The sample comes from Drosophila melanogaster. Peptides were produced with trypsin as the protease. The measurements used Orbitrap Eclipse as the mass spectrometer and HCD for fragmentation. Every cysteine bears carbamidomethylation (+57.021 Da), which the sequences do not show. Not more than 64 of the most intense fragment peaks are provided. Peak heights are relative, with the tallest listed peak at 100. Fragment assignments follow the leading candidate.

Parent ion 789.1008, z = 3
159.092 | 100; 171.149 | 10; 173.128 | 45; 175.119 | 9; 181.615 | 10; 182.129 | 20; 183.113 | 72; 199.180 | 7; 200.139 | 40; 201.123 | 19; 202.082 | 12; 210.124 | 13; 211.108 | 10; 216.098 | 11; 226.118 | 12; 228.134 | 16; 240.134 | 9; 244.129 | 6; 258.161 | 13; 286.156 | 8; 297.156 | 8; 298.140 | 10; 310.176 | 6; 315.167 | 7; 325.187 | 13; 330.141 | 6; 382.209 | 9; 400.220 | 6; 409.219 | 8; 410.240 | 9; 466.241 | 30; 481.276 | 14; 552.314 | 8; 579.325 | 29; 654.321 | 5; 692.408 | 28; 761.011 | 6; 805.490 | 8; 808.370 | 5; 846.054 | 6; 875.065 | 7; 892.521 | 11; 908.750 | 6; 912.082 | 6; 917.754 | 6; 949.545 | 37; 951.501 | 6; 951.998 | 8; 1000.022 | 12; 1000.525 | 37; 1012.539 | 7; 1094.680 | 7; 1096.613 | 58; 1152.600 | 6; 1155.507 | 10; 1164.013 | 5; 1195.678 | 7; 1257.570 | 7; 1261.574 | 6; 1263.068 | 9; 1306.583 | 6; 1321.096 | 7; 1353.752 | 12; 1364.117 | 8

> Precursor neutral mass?
2364.281 Da, where the mass equals 3 times (m/z − 1.00728).

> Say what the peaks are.
175.119 y1 +R | 409.219 y3 +YA | 466.241 y4 +G | 579.325 y5 +I | 692.408 y6 +I | 805.490 y7 +L | 892.521 y8 +S | 949.545 y9 +G | 1096.613 y10 +F | 1195.678 y11 +V | 1353.752 y13 +GT | 244.129 b3 +AAT | 400.220 b5 +VG | 1012.539 b13 | 226.118 b3-H2O | 325.187 b4-H2O | 382.209 b5-H2O | 481.276 b6-H2O | 552.314 b7-H2O | 1152.600 b15-H2O | 202.082 int(GSG) | 216.098 int(AGS) | 228.134 int(GVA) | 315.167 int(VAGS)

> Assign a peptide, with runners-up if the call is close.
  AATVGVAGSGAGIGTVFGSLIIGYAR (prob. 0.99)